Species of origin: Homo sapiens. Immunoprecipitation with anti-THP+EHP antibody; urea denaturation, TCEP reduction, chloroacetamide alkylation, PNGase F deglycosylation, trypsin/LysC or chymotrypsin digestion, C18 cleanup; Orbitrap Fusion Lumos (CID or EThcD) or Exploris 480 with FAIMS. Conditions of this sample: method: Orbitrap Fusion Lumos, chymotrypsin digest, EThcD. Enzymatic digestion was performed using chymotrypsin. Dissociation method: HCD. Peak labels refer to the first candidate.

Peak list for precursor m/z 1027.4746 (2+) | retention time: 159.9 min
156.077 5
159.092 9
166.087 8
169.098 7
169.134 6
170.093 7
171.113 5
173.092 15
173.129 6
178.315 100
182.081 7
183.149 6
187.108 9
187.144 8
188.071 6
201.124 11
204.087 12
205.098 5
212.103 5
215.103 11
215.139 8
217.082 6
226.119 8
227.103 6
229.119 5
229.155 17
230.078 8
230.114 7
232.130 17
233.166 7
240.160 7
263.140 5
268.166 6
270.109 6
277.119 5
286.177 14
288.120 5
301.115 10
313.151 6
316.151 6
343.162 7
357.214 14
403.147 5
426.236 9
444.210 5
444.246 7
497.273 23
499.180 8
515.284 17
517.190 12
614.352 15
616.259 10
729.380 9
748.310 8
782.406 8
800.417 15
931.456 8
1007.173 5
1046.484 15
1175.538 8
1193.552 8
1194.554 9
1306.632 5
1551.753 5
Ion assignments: 173.092 b2; 212.103 int ASA-18; 215.103 y2-17; 230.114 int ASA; 232.130 y2; 268.166 b3-18; 270.109 int DAT-18; 286.177 b3; 288.120 int DAT; 301.115 int NDA; 316.151 int TDV; 343.162 int IND; 357.214 b4; 403.147 int DATD; 426.236 b5-18; 444.246 b5; 497.273 b6-18; 515.284 b6; 614.352 b7; 616.259 y6-18; 729.380 b8; 748.310 y7; 782.406 b9-18; 800.417 b9; 931.456 b10; 1046.484 b11; 1175.538 b12-18; 1193.552 b12; 1194.554 b12 isotope; 1306.632 b13
Candidates:
1. TALASAVDAMDFINDATDVN (high, 99%)
Mods: none
Chemical formula: C86H136N22O34S
Calculated monoisotopic mass: 2052.9310 Da
Explained intensity: 47%
Bond coverage: 13 of 19
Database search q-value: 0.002
Protein: Collagen alpha-1(VI) chain (COL6A1, P12109)
Protein positions: 898-917
Precursor neutral mass: 2052.935 Da
Order not fixed by the main ion series: T1-A2, N14-D18, V19-N20